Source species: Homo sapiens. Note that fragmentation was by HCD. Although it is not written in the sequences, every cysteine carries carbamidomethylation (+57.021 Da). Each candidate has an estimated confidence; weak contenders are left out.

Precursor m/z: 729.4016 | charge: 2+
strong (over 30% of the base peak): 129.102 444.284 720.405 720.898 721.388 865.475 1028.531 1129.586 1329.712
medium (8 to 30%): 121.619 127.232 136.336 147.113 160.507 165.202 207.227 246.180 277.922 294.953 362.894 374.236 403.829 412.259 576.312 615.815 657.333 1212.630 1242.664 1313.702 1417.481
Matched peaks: 147.113 y_1 +K; 246.180 y_2 +V; 374.236 y_3 +Q; 865.475 y_7; 1028.531 y_8 +Y; 1129.586 y_9 +T; 1242.664 y_10 +L; 1329.712 y_11 +S; 1212.630 b_10; 129.102 y_1-H2O; 412.259 b_4-H2O; 576.312 b_5-NH3; 720.405 parent-H2O++; 720.898 parent-NH3++
Sequence: KSLTYYTNLQVK [secure, 99%]
Modifications: none
Formula: C67H108N16O20
Theoretical neutral mass: 1456.7926 Da
Precursor mass error: -2.7 ppm
Backbone bonds with an ion: 8 of 11
Protein: Mechanosensitive cation channel TMEM63A (TMEM63A, O94886)
Residues: 281-292
Measured neutral mass: 1456.789 Da
Stretches of unproven order: Y6-L9